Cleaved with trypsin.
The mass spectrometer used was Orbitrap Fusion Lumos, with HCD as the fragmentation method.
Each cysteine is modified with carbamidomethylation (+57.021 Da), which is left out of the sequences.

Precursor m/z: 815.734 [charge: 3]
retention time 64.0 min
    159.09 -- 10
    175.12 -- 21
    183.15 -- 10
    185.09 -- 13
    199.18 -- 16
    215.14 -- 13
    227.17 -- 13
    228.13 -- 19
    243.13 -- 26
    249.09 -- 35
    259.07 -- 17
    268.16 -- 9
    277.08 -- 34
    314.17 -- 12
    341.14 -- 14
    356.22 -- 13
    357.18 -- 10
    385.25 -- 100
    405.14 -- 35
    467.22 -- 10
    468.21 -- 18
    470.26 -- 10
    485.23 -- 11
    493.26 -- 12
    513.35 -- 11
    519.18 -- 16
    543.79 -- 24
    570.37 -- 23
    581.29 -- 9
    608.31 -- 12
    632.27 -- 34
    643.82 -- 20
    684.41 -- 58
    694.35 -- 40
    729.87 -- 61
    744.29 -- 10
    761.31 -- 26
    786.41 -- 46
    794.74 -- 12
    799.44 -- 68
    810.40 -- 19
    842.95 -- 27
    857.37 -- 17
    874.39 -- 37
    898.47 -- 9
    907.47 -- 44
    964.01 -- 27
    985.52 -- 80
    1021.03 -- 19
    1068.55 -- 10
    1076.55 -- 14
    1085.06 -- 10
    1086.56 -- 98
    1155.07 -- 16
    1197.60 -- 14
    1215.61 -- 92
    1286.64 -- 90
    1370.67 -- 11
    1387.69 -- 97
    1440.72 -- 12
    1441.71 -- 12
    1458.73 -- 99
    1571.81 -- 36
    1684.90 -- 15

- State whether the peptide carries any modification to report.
  Yes, the peptide bears oxidation on M1.

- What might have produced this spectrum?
  M(+15.99)EQNLELLATAETWDNGKPIR
Certainty: confident, 99%

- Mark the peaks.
  - 175.12: y1
- 385.25: y3
- 513.35: y4
- 570.37: y5
- 684.41: y6
- 799.44: y7
- 985.52: y8
- 493.26: y8++
- 1086.56: y9
- 543.79: y9++
- 1215.61: y10
- 608.31: y10++
- 1286.64: y11
- 643.82: y11++
- 1387.69: y12
- 694.35: y12++
- 1458.73: y13
- 729.87: y13++
- 1571.81: y14
- 786.41: y14++
- 1684.90: y15
- 842.95: y15++
- 907.47: y16++
- 964.01: y17++
- 1021.03: y18++
- 1085.06: y19++
- 277.08: b2
- 405.14: b3
- 519.18: b4
- 632.27: b5
- 761.31: b6
- 874.39: b7
- 1068.55: y9-H2O
- 1197.60: y10-H2O
- 1370.67: y12-NH3
- 1440.72: y13-H2O
- 1441.71: y13-NH3
- 898.47: y16-H2O++
- 1076.55: y19-NH3++
- 259.07: b2-H2O
- 341.14: b3-CH4SO
- 744.29: b6-NH3
- 810.40: b7-CH4SO
- 857.37: b7-NH3
- 249.09: a2
- 199.18: int(LL-CO)
- 215.14: int(LE-CO)
- 227.17: int(LL)
- 228.13: int(NL)
- 243.13: int(LE)
- 356.22: int(LEL)
- 357.18: int(NLE)
- 470.26: int(NLEL)
- 485.23: int(EQNL)
- 159.09: immonium W

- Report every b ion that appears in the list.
  b2, b3, b4, b5, b6 and b7.

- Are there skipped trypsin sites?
  Count: 0.

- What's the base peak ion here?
  The identity of the m/z 385.25 peak is y3: the last 3 residues (PIR), charge 1+.

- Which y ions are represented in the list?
  y1, y3, y4, y5, y6, y7, y8, y9, y10, y11, y12, y13, y14, y15, y16, y17, y18 and y19.